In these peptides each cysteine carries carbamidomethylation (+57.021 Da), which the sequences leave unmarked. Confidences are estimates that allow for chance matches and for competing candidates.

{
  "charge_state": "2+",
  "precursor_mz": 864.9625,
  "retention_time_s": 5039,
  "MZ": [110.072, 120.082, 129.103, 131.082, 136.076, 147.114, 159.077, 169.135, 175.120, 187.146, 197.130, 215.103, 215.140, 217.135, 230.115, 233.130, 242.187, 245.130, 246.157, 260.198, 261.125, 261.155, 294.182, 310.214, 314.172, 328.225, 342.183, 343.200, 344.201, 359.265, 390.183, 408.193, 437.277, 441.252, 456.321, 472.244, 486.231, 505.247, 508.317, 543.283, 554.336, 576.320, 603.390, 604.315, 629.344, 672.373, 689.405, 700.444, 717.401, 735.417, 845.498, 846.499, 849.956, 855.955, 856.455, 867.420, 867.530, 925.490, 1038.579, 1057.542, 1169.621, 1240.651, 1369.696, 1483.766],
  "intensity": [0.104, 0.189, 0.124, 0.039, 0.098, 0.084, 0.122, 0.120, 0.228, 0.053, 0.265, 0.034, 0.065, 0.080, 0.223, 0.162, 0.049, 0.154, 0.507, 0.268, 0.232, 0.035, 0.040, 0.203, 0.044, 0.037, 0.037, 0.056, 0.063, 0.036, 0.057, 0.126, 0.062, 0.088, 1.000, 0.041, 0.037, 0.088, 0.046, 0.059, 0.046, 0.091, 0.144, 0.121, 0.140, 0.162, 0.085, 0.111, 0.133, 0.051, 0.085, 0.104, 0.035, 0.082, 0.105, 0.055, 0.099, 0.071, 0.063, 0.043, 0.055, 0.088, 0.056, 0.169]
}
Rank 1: SAALEAMLNRPSLEAR (firm)
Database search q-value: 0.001
Source protein: Acyl-coenzyme A oxidase (POX1-3, Q5AJD9)
Location: 679-694
Observed mass: 1727.910 Da
Peptide ends: one end was not made by the enzyme
Order taken from the database: S1-A2, M7-R10, P11-E14
Annotated peaks:
131.082  a2
159.077  b2
175.120  y1
230.115  b3
246.157  y2
314.172  int(ALE)
343.200  b4
472.244  b5
543.283  b6
629.344  y11 2+
672.373  y6
855.955  precursor-H2O 2+
856.455  precursor-NH3 2+
925.490  y8-NH3
1038.579  y9-NH3
1169.621  y10-NH3
1240.651  y11-NH3
1369.696  y12-NH3
1483.766  b14

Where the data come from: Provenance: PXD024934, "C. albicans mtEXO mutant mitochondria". Sample organism: Candida albicans. Experimental condition: material: isolated mitochondria; extract: FASP trypsin digest. Digest: trypsin. Instrument and fragmentation method: LTQ Orbitrap Elite, HCD.